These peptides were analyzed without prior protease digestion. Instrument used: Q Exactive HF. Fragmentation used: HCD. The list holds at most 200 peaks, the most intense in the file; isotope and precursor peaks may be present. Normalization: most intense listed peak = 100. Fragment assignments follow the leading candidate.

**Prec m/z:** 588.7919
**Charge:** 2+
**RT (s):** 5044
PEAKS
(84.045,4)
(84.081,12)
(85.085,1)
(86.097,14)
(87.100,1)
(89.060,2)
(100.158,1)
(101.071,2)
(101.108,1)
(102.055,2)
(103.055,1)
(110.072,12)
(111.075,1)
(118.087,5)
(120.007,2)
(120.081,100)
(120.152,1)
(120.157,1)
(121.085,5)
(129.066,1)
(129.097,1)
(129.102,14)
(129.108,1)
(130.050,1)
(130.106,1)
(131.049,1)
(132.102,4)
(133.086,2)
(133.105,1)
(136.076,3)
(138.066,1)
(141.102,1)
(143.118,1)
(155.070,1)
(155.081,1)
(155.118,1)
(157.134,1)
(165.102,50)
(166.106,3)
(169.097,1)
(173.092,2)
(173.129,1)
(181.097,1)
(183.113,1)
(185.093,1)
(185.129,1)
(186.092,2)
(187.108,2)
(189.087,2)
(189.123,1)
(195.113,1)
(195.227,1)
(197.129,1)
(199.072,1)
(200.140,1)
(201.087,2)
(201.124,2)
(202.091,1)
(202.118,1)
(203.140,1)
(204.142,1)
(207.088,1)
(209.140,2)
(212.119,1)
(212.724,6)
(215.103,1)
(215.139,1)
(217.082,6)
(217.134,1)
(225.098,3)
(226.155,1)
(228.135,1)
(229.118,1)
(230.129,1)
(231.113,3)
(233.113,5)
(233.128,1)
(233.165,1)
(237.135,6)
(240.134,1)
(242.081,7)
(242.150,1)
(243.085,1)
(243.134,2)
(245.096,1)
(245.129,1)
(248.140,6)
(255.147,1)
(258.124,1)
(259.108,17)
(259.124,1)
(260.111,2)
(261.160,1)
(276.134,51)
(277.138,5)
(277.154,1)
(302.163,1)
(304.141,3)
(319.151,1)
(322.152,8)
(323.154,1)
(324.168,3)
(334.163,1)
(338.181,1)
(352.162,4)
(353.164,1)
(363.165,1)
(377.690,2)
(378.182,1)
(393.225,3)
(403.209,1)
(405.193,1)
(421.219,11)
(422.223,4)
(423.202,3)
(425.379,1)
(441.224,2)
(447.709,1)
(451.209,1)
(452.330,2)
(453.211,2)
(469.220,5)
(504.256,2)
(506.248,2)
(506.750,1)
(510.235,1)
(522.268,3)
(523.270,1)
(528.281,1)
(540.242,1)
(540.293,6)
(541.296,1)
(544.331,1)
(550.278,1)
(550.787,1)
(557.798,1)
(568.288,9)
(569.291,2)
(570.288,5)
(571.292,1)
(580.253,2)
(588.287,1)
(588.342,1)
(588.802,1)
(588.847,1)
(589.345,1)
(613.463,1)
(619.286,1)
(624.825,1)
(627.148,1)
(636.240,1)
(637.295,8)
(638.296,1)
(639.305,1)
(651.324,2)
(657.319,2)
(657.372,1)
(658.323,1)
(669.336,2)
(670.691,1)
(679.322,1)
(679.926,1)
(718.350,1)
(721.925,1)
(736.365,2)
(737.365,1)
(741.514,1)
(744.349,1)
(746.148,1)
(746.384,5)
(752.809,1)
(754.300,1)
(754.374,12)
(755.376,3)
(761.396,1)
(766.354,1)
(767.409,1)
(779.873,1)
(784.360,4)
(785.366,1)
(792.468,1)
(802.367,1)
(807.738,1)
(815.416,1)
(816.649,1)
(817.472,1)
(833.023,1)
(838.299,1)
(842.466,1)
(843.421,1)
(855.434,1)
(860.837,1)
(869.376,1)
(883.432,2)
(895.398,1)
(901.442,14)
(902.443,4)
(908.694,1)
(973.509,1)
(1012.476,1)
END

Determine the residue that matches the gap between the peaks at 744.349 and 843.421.
The step is 99.072; valine (V) has residue mass 99.068 and matches it.

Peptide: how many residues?
Residue count: 10.

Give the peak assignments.
118.087: y1; 233.113: y2; 334.163: y3; 570.288: y5; 657.319: y6; 754.374: y7; 377.690: y7++; 901.442: y8; 276.134: b2; 423.202: b3; 744.349: b6; 843.421: b7; 215.103: y2-H2O; 736.365: y7-H2O; 883.432: y8-H2O; 1012.476: y9-NH3; 506.248: y9-H2O++; 258.124: b2-H2O; 259.108: b2-NH3; 405.193: b3-H2O; 248.140: a2; 815.416: a7; 173.129: internal VT-CO; 183.113: internal VT-H2O; 185.093: internal PS; 189.087: internal TD-CO; 199.072: internal TD-H2O; 201.124: internal VT; 207.088: internal SH-H2O; 209.140: internal HV-CO; 217.082: internal TD; 217.134: internal FP-CO; 225.098: internal SH; 237.135: internal HV; 245.129: internal FP; 304.141: internal PSH-H2O; 322.152: internal PSH; 324.168: internal SHV; 338.181: internal HVT; 421.219: internal PSHV; 453.211: internal HVTD; 469.220: internal FPSH; 522.268: internal PSHVT; 637.295: internal PSHVTD; 84.045: imm. Q-NH3; 101.071: imm. Q; 110.072: imm. H; 120.081: imm. F; 111.075: imm. H iso1; 121.085: imm. F iso1; 260.111: b2-NH3 iso1; 277.138: b2 iso1; 323.154: internal PSH iso1; 422.223: internal PSHV iso1; 506.750: y9-H2O++ iso1; 523.270: internal PSHVT iso1; 571.292: y5 iso1; 638.296: internal PSHVTD iso1; 639.305: internal PSHVTD iso2; 658.323: y6 iso1; 737.365: y7-H2O iso1; 755.376: y7 iso1; 902.443: y8 iso1

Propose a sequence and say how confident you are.
FQFPSHVTDV
Certainty: secure, 99%
Other contenders: nothing close

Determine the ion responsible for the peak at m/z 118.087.
m/z: 118.087 | Ion: y1 | Description: the last residue (V), charge 1+

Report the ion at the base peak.
m/z 120.081 corresponds to imm. F, i.e. the immonium ion of phenylalanine.

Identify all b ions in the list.
b2, b3, b6 and b7.

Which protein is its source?
Serine/threonine-protein kinase MRCK beta (CDC42BPB, Q9Y5S2), residues 300 to 309.